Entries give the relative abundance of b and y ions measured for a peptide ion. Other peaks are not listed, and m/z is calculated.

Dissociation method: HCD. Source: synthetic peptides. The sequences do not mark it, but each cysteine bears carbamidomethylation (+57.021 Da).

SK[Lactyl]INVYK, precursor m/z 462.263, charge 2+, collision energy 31
147.113	43	y1
258.145	1	b4++
288.155	63	b2
310.176	56	y2
389.211	1	b6++
401.239	13	b3
409.245	15	y3
418.747	17	y6++
515.282	7	b4
523.287	32	y4
614.351	9	b5
636.372	100	y5
777.414	1	b6
836.488	8	y6

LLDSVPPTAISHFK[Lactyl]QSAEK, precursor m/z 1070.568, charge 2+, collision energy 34
147.113	12	y1
227.175	27	b2
342.202	20	b3
347.193	4	y3
429.234	14	b4
434.225	8	y4
562.283	5	y5
709.867	8	y12++
758.394	16	y13++
762.399	6	y6
806.920	100	y14++
909.468	14	y7
1046.526	10	y8
1133.559	23	y9
1246.643	8	y10
1317.680	7	y11
1418.727	8	y12
1515.780	17	y13
1612.833	86	y14

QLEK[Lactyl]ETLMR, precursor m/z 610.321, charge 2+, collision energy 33
175.119	42	y1
242.150	11	b2
306.159	22	y2
371.193	9	b3
419.243	20	y3
425.229	9	y6++
489.750	2	y7++
520.291	68	y4
546.292	2	y8++
649.334	97	y5
849.450	64	y6
978.492	100	y7
1091.577	13	y8

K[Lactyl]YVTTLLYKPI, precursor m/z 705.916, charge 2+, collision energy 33
229.155	100	y2
357.250	20	y3
364.187	44	b2
463.255	30	b3
520.313	5	y4
564.303	3	b4
633.397	3	y5
665.350	2	b5
746.481	4	y6
778.435	5	b6
847.529	3	y7
891.519	2	b7
948.576	9	y8
1047.645	9	y9
1210.708	3	y10

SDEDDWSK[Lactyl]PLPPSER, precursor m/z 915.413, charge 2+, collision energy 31
175.119	31	y1
203.066	6	b2
304.162	5	y2
332.109	6	b3
391.194	6	y3
488.246	7	y4
498.280	7	y8++
562.163	10	b5
585.299	100	y5
698.383	2	y6
748.242	3	b6
795.436	100	y7
828.357	1	b14++
835.274	1	b7
995.552	6	y8
1035.390	7	b8
1082.584	14	y9
1132.443	6	b9
1268.663	1	y10
1627.760	1	y13

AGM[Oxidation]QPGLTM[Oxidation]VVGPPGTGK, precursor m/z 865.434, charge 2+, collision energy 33
129.066	2	b2
147.113	4	y1
204.134	9	y2
276.101	52	b3
305.182	4	y3
362.203	5	y4
404.160	17	b4
459.256	22	y5
501.213	3	b5
556.309	66	y6
558.234	3	b6
613.330	100	y7
663.858	29	y14++
671.318	7	b7
712.399	30	y8
772.366	3	b8
811.467	14	y9
919.401	3	b9
958.503	9	y10
1018.470	2	b10
1059.550	20	y11
1117.538	2	b11
1172.634	4	y12
1174.559	3	b12
1229.656	8	y13
1326.709	61	y14

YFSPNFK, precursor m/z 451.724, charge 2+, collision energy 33
147.113	25	y1
294.181	48	y2
311.139	12	b2
408.224	26	y3
505.277	84	y4
592.309	100	y5
739.377	39	y6

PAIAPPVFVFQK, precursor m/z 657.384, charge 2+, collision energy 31
147.113	4	y1
169.097	100	b2
275.171	4	y2
282.181	62	b3
353.218	26	b4
384.226	1	y6++
422.240	12	y3
432.753	4	y7++
450.271	4	b5
481.279	25	y8++
516.797	1	y9++
521.308	7	y4
547.324	1	b6
646.392	2	b7
668.377	8	y5
767.445	3	y6
793.461	2	b8
864.498	12	y7
892.529	1	b9
961.551	83	y8
1032.588	24	y9
1039.598	1	b10
1145.672	7	y10
1167.656	1	b11
1216.709	4	y11

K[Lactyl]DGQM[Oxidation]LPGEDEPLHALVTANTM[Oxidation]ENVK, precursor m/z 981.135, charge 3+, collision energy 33
147.113	59	y1
246.181	15	y2
316.150	100	b2
360.224	38	y3
373.172	40	b3
489.267	31	y4
501.230	54	b4
580.250	9	b10++
636.302	11	y5
648.266	35	b5
737.350	15	y6
761.350	19	b6
922.430	25	y8
1023.478	51	y9
1042.502	15	y19++
1091.028	59	y20++
1122.546	41	y10
1235.630	36	y11
1306.667	42	y12
1443.726	13	y13
1653.863	15	y15